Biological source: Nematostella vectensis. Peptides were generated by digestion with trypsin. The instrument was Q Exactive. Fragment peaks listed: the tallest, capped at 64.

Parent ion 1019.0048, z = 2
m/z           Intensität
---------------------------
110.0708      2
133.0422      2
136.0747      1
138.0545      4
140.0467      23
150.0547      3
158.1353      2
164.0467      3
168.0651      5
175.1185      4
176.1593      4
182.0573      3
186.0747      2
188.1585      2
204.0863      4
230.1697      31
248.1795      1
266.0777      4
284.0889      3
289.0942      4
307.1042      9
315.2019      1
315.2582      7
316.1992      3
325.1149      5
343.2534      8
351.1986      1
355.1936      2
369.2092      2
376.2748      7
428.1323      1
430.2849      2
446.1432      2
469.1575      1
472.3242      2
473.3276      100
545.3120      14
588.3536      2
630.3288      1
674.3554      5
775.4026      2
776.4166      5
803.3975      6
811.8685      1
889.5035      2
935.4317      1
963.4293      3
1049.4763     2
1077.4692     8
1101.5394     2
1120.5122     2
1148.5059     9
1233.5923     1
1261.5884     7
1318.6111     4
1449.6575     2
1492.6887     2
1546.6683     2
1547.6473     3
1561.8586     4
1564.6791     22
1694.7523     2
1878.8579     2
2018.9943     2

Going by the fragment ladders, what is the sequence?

The precursor m/z of 1019.0048 at charge 2+ translates to a neutral mass of 2035.995 Da.

The y ions, taken from the C-terminus, build up from water plus a proton (19.018):
y1 376.2748: +357.2570 = K(+229.16)
y2 473.3276: +97.0528 = P
y3 588.3536: +115.0260 = D
y5 776.4166: +188.0630 = maybe G + M, or S + T; order not shown
y6 889.5035: +113.0869 = L/I
y? 1492.6887: +603.1852 = a gap that this step does not resolve
y? 1694.7523: +202.0636 = maybe A + M, or D + S; order not shown
From the last y ion to the whole peptide (MH+): 342.25 = L/I with the terminal +229.16

b ions in order from the N-terminus, measured from a proton (1.007):
b1 343.2534: +342.2461 = L/I with the terminal +229.16
b2 430.2849: +87.0315 = S
b3 545.3120: +115.0271 = D
b4 674.3554: +129.0434 = E
b5 803.3975: +129.0421 = E
b6 963.4293: +160.0318 = C(+57.02)
b7 1077.4692: +114.0399 = N
b8 1148.5059: +71.0367 = A
b9 1261.5884: +113.0825 = L/I
b10 1318.6111: +57.0227 = G
b11 1449.6575: +131.0464 = M
b12 1564.6791: +115.0216 = D
How far from the last b ion to MH+ minus water? 454.31 = maybe K(+229.16) + P; order not shown

With a calculated mass of 2035.996 Da, (tmt)-ISDEEC(cam)NALGMDPK(tmt) is the matched peptide. The masses do not tell L from I, so that choice is not read from the ladders.

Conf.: secure
Peak assignments: 133.0422 = immonium C(cam), 230.1697 = whole tag, 315.2582 = a1, 343.2534 = b1, 376.2748 = y1, 430.2849 = b2, 473.3276 = y2, 545.3120 = b3, 588.3536 = y3, 674.3554 = b4, 775.4026 = a5, 776.4166 = y5, 803.3975 = b5, 889.5035 = y6, 935.4317 = a6, 963.4293 = b6, 1049.4763 = a7, 1077.4692 = b7, 1120.5122 = a8, 1148.5059 = b8, 1233.5923 = a9, 1261.5884 = b9, 1318.6111 = b10, 1449.6575 = b11, 1492.6887 = y11, 1546.6683 = b12-H2O, 1547.6473 = b12-NH3, 1564.6791 = b12, 1694.7523 = y13